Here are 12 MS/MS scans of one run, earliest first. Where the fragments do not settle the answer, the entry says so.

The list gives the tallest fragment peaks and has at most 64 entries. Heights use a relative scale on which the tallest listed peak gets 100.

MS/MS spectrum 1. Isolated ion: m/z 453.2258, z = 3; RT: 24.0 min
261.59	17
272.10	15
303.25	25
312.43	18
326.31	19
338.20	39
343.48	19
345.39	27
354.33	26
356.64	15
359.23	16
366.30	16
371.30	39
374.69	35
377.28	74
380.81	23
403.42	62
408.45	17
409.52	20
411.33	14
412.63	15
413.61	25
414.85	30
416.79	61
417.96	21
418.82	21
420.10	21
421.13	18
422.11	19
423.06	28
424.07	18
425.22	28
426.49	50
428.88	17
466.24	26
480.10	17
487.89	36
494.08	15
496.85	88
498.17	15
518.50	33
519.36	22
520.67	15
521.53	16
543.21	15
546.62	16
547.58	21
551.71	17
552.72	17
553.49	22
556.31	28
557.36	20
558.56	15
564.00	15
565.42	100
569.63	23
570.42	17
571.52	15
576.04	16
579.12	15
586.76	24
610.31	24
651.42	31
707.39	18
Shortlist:
- (+27.99)-SIHREPGSYAGR, 0.70
- S(+27.99)IHREPGSYAGR, 0.15
Annotated peaks (first sequence): 303.25: y3, 338.20: a3, 354.33: y7++, 366.30: b3, 374.69: b6++, 377.28: y10+++, 403.42: b7++, 418.82: y8++, 466.24: y4, 496.85: y9++, 564.00: b10++, 565.42: y10++, 610.31: y6, 651.42: b5, 707.39: y7

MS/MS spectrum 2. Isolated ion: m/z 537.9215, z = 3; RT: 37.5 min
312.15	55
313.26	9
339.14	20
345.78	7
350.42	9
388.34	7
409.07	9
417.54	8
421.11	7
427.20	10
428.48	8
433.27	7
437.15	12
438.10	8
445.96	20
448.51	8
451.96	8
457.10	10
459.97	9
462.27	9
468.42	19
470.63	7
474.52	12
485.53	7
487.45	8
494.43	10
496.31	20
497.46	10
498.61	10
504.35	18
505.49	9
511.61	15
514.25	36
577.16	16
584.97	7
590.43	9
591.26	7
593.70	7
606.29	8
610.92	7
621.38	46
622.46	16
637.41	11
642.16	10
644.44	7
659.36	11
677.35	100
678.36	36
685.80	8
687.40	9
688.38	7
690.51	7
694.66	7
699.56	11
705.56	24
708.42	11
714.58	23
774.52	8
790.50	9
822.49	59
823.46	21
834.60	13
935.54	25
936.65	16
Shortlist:
- (+27.99)-RYSSVSNIYSDHR, 0.75
Annotated peaks: 312.15: y2, 345.78: b6-H2O++, 427.20: y3, 468.42: b8++, 496.31: y8++ or y4-H2O, 514.25: y4, 621.38: b5, 622.46: b5 isotope, 659.36: y5-H2O, 677.35: y5, 678.36: y5 isotope, 708.42: b6, 714.58: y12++, 790.50: y6, 822.49: b7, 823.46: b7 isotope, 935.54: b8, 936.65: b8 isotope

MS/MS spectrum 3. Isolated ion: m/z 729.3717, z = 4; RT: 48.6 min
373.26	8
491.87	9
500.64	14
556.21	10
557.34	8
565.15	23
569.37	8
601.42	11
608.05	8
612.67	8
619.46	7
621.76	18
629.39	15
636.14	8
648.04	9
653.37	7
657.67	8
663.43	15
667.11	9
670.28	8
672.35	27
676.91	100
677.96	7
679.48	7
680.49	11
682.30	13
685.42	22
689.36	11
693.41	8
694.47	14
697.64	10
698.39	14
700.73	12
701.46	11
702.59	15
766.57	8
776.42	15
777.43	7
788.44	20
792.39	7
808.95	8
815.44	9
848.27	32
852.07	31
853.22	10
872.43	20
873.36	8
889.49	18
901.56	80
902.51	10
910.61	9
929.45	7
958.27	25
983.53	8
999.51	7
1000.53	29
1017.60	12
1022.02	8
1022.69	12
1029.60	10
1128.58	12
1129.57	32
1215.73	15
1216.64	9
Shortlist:
- AGIPK(+57.02)EEVKEVYMGNVIQGGEGQAPTR, 0.35
- AGIPKE(+57.02)EVKEVYMGNVIQGGEGQAPTR, 0.20
- (+57.02)-AGIPKEEVKEVYMGNVIQGGEGQAPTR, 0.15
- AGIPKEE(+57.02)VKEVYMGNVIQGGEGQAPTR, 0.05
Annotated peaks (first sequence): 373.26: y3, 619.46: b11++, 629.39: y6, 653.37: b6, 766.57: b13++, 815.44: y8, 848.27: b24+++, 852.07: b15++, 872.43: y9, 873.36: y9 isotope, 901.56: b16++, 958.27: b17++, 983.53: y10-NH3, 1000.53: y10, 1017.60: y19++, 1022.02: b18++

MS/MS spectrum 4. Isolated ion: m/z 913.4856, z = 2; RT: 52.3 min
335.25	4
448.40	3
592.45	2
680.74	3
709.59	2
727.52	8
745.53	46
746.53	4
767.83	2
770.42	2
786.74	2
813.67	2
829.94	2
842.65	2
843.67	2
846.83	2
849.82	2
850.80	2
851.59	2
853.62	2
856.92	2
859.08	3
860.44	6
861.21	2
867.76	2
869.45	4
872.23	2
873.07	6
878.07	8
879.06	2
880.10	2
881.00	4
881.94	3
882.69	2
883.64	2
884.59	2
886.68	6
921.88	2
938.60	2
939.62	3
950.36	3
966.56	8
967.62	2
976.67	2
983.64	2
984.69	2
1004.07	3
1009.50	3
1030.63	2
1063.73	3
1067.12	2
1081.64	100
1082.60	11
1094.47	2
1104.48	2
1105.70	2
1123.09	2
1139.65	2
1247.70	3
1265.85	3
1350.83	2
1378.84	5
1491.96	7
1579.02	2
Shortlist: unassigned

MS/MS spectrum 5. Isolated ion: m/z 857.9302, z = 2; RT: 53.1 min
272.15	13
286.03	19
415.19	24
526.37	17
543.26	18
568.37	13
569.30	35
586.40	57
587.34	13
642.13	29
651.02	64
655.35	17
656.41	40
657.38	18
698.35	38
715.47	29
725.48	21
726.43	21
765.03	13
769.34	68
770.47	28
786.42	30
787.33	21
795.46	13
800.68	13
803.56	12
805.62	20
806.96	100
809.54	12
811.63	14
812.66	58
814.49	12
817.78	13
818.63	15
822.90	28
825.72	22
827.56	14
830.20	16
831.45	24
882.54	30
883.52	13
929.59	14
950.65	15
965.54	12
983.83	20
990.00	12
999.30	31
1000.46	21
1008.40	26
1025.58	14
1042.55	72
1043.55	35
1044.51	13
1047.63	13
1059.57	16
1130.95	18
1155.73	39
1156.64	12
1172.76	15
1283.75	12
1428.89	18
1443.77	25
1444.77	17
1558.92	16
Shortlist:
- (+27.99)-SAVEQLC(+57.02)LAESARPR, 0.80
Annotated peaks: 272.15: y2, 415.19: b4, 526.37: b5-NH3, 543.26: b5, 568.37: y5-H2O, 586.40: y5, 587.34: y5 isotope, 651.02: y11++, 656.41: b6, 657.38: b6 isotope, 715.47: y6, 765.03: y13++, 786.42: y7, 800.68: y14++, 882.54: y8-NH3, 883.52: y8-NH3 isotope, 929.59: b8, 1042.55: y9-NH3, 1043.55: y9-NH3 isotope, 1059.57: y9, 1172.76: y10, 1283.75: y11-NH3, 1443.77: b13, 1444.77: b13 isotope

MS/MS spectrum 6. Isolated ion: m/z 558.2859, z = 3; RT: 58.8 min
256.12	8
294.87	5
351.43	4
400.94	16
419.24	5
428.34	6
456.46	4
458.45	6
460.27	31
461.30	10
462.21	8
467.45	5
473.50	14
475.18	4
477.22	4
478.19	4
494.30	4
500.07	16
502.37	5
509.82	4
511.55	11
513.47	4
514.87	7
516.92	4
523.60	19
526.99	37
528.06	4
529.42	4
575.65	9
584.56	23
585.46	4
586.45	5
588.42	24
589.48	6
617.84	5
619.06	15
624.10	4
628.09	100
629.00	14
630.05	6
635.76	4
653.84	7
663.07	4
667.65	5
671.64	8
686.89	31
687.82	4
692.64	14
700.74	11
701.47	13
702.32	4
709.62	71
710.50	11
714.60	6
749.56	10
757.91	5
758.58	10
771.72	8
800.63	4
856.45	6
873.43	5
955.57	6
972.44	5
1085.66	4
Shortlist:
- (+27.99)-LNYSDHDVIKWVR, 0.85
PTMs: formylation on the N-terminus
Molecular formula: C76H113N21O22
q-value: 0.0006
Residues the ladder does not order: W11-R13
Annotated peaks: 256.12: b2, 400.94: y6++, 419.24: b3, 458.45: y7++, 460.27: y3, 461.30: y3 isotope, 473.50: y11+++, 511.55: y12+++, 526.99: y8++, 584.56: y9++, 588.42: y4, 589.48: y4 isotope, 619.06: y10-H2O++, 628.09: y10++, 701.47: y5, 702.32: y5 isotope, 709.62: y11++, 800.63: y6, 873.43: b7, 972.44: b8

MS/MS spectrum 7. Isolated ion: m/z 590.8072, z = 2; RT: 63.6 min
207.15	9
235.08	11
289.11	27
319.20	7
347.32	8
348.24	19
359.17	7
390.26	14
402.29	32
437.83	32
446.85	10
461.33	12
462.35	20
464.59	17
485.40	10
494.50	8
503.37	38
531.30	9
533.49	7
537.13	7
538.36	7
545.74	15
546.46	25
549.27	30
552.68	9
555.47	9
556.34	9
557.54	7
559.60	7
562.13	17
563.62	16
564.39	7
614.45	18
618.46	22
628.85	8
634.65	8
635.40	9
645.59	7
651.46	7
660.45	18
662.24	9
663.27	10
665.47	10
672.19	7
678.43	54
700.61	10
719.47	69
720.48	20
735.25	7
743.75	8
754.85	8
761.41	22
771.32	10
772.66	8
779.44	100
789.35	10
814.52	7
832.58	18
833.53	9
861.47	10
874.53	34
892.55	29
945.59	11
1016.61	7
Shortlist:
- (+27.99)-FILTESDTVK, 0.85
PTMs: formylation on the N-terminus
Molecular formula: C53H85N11O19
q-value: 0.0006
Residues the ladder does not order: F1-I2, T8-K10
Annotated peaks: 289.11: b2, 347.32: y3, 390.26: y7++, 402.29: b3, 437.83: y8-H2O++, 446.85: y8++, 462.35: y4, 485.40: b4-H2O, 494.50: y9-H2O++, 503.37: b4, 549.27: y5, 614.45: b5-H2O, 678.43: y6, 719.47: b6, 720.48: b6 isotope, 761.41: y7-H2O, 779.44: y7, 892.55: y8, 1016.61: b9-H2O

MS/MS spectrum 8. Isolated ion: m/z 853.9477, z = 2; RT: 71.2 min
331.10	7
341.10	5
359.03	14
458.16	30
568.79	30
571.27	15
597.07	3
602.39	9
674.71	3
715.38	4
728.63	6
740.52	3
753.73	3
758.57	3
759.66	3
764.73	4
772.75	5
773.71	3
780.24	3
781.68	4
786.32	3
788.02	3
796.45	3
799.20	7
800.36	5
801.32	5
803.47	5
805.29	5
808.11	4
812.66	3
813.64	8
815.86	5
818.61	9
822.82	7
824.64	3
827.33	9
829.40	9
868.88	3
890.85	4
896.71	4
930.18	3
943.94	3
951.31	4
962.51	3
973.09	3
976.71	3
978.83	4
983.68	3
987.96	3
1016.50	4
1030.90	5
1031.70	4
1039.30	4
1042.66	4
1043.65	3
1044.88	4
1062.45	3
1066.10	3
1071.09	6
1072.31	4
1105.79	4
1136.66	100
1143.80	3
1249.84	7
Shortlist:
- (+57.02)-DWVIPPINLPENSR, 0.65
- D(+57.02)WVIPPINLPENSR, 0.10
Annotated peaks (first sequence): 331.10: a2, 341.10: b2-H2O, 359.03: b2, 458.16: b3, 568.79: y10++, 571.27: b4, 602.39: y5, 715.38: y6, 829.40: y7, 1105.79: b9, 1136.66: y10

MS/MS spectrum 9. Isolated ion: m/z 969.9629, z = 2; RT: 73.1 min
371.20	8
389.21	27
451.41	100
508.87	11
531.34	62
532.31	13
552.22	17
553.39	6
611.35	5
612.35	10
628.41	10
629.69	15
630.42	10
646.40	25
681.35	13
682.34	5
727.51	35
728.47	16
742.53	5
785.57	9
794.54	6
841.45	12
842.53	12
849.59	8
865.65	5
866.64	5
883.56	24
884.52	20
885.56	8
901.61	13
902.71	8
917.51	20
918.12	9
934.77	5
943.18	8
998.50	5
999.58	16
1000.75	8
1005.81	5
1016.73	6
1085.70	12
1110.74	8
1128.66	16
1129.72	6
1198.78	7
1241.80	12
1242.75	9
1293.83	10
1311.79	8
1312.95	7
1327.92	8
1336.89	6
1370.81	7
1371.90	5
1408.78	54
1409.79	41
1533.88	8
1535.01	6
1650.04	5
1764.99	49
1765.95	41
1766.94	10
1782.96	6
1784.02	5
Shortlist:
- (+27.99)-NVFYELEDVRDIQDR, 0.90
PTMs: formylation on the N-terminus
Molecular formula: C84H127N23O30
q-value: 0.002
Residues the ladder does not order: N1-V2, V9-R10, I12-Q13
Annotated peaks: 371.20: b3-H2O, 389.21: b3, 451.41: y7++, 508.87: y8++, 531.34: y4, 532.31: y4 isotope, 552.22: b4, 553.39: b4 isotope, 628.41: y5-H2O, 646.40: y5, 681.35: b5, 682.34: b5 isotope, 794.54: b6, 849.59: y13++, 883.56: y7-H2O, 901.61: y7, 902.71: y7 isotope, 998.50: y8-H2O, 999.58: y8-NH3, 1000.75: y8-NH3 isotope, 1016.73: y8, 1128.66: y9-NH3, 1129.72: y9-NH3 isotope, 1370.81: y11-NH3, 1371.90: y11-NH3 isotope, 1408.78: b11, 1409.79: b11 isotope, 1533.88: y12-NH3, 1535.01: y12-NH3 isotope, 1650.04: b13, 1764.99: b14, 1765.95: b14 isotope

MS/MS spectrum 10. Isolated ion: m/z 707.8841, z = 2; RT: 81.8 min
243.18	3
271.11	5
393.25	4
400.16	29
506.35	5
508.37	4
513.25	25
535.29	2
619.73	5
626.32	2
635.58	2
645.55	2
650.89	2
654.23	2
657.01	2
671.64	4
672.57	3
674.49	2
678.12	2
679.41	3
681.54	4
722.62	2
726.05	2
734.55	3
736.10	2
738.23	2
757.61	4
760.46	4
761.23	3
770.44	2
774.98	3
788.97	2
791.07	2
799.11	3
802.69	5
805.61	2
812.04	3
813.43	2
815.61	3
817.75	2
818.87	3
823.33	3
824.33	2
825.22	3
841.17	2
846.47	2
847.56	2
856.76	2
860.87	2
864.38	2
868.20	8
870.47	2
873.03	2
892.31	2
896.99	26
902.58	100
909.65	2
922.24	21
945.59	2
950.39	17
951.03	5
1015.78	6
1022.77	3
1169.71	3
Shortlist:
- (+27.99)-EIEIPLGELFAR, 0.85
PTMs: formylation on the N-terminus
Molecular formula: C65H103N15O20
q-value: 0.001
Residues the ladder does not order: E1-I2, P5-E8, A11-R12
Annotated peaks: 243.18: a2, 271.11: b2, 393.25: y3, 400.16: b3, 506.35: y4, 513.25: b4, 902.58: y8, 1169.71: b10

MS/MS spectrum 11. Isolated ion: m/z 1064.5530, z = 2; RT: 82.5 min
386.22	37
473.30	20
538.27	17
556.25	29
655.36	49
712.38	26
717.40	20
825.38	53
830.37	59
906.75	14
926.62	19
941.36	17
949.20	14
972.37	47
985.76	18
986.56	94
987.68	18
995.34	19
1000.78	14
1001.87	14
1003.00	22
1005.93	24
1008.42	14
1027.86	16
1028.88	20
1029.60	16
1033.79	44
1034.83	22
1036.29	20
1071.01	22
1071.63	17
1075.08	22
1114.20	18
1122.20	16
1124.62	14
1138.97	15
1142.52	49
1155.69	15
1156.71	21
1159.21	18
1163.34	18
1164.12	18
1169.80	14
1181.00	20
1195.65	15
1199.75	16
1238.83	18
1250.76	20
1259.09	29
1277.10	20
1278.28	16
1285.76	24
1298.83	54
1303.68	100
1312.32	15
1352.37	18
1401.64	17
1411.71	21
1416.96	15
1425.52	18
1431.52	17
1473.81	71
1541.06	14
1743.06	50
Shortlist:
- (+27.99)-LAGGNDVGIFVAGVLEDSPAAK, 0.90
PTMs: formylation on the N-terminus
Molecular formula: C94H150N24O32
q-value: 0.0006
Residues the ladder does not order: L1-D6, E16-D17, P19-K22
Annotated peaks: 386.22: y4, 473.30: y5, 538.27: b6-H2O, 556.25: b6, 655.36: b7, 712.38: b8, 717.40: y7, 825.38: b9, 830.37: y8, 972.37: b10, 986.56: y10, 987.68: y10 isotope, 1071.63: b11, 1124.62: b12-H2O, 1142.52: b12, 1156.71: y12, 1199.75: b13, 1298.83: b14, 1303.68: y13, 1411.71: b15, 1473.81: y15, 1743.06: b18

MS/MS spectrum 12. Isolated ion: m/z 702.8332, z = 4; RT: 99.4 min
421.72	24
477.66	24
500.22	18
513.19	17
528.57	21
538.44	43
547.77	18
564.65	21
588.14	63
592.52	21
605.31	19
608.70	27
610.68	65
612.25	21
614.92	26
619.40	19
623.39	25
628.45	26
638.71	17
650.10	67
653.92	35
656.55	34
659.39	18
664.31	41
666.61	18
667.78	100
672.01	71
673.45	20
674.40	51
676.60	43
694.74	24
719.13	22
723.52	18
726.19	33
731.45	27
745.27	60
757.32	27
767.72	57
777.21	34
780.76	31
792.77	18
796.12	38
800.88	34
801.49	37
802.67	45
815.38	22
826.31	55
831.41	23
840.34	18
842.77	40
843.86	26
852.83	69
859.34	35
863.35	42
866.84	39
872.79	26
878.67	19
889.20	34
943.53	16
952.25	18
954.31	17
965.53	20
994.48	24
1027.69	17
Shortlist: no peptide assigned

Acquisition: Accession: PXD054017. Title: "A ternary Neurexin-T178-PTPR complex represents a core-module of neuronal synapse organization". Species in the dataset: Mus musculus and Rattus norvegicus. The sample: material: brain membrane fraction; treatment: affinity purification with anti-RTN4R; method: Orbitrap Elite, CID top10. Enzyme: trypsin. Fragments were measured at unit resolution, so match them within 0.5 m/z.